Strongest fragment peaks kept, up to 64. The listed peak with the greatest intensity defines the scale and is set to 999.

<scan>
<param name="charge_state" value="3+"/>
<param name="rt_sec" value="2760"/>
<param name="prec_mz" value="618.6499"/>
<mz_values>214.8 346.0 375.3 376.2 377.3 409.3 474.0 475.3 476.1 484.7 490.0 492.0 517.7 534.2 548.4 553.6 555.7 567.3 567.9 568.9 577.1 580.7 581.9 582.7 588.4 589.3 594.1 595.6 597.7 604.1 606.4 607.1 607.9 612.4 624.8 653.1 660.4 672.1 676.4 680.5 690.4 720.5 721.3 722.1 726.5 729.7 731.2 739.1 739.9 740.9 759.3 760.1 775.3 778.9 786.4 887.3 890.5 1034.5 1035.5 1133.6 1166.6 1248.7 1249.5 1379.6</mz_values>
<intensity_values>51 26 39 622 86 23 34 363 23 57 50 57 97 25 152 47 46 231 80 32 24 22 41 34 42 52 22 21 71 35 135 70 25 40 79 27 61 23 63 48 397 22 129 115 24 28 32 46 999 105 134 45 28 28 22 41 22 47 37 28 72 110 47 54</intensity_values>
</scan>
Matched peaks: 376.2 y1; 475.3 y2; 606.4 y3; 721.3 y4; 548.4 y7++; 660.4 b6; 759.3 b7; 887.3 b8; 1034.5 b9; 517.7 b9++; 1133.6 b10; 567.3 b10++; 1379.6 b12; 739.9 b13++; 588.4 y3-H2O; 377.3 y1 isotope; 760.1 b7 isotope; 1035.5 b9 isotope
Ranked matches:
#1 C[Carbamidomethyl]GEEIAVQFVDMVK[TMT6plex] (confidence 0.99)
Elemental formula: C78[13C]4H133N18[15N]O25S2
Calculated monoisotopic mass: 1852.9266 Da
Intensity explained: 58%
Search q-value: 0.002
Neutral mass: 1852.928 Da
Order taken from the database: C1-A6

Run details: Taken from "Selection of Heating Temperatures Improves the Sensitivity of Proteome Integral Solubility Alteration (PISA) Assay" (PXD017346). Derived from Homo sapiens. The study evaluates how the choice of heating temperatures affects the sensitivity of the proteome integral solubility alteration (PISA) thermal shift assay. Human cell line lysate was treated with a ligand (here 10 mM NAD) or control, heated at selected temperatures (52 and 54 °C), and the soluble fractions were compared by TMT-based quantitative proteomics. Experimental condition: material: cell line lysate. Proteins were cut into peptides with trypsin. Spectra were acquired by CID fragmentation; the instrument was Orbitrap Fusion. The fragment scans are low resolution (about ±0.5 m/z).